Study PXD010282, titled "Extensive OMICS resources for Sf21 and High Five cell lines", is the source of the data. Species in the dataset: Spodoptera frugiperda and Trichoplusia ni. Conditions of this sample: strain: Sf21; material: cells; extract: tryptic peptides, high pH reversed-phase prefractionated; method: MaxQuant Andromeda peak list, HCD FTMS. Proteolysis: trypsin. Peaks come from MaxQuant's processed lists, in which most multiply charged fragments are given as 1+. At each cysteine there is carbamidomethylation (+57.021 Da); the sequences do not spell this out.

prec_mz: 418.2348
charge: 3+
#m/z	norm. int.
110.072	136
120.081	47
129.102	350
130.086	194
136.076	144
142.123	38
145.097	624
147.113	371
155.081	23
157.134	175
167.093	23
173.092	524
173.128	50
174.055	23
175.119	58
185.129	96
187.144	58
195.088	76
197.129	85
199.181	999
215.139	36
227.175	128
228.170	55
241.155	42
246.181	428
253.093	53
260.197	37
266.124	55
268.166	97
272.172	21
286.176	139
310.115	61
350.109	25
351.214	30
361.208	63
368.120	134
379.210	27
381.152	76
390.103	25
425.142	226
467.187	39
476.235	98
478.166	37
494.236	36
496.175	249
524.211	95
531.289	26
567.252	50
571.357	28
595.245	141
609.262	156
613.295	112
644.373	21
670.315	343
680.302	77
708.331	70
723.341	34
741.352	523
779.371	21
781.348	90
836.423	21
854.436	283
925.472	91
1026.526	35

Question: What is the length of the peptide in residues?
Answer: Length: 12 residues.

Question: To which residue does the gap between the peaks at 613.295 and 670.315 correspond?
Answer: For a gap of 57.020, the match is glycine (G), with residue mass 57.021.

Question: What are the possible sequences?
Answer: LITALAGHDDVK (near certain)

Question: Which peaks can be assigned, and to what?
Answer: {"110.072": "imm H", "129.102": "y1-H2O", "130.086": "y1-NH3", "145.097": "int. TA-CO", "147.113": "y1", "155.081": "int. TA-H2O", "157.134": "int. AL-CO", "167.093": "int. GH-CO", "173.092": "int. TA", "185.129": "int. AL", "187.144": "int. IT-CO", "195.088": "int. GH", "197.129": "int. IT-H2O", "199.181": "a2", "215.139": "int. IT", "227.175": "b2", "228.170": "y2-H2O", "246.181": "y2", "253.093": "int. HD", "266.124": "int. AGH", "268.166": "int. ITA-H2O", "286.176": "int. ITA", "310.115": "int. GHD", "361.208": "y3", "368.120": "int. HDD", "379.210": "int. LAGH", "381.152": "int. AGHD", "425.142": "int. GHDD", "467.187": "int. HDDV", "476.235": "y4", "613.295": "y5", "670.315": "y6", "723.341": "y7-H2O", "741.352": "y7", "836.423": "y8-H2O", "854.436": "y8", "925.472": "y9", "1026.526": "y10"}

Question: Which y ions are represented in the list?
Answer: y1, y2, y3, y4, y5, y6, y7, y8, y9 and y10.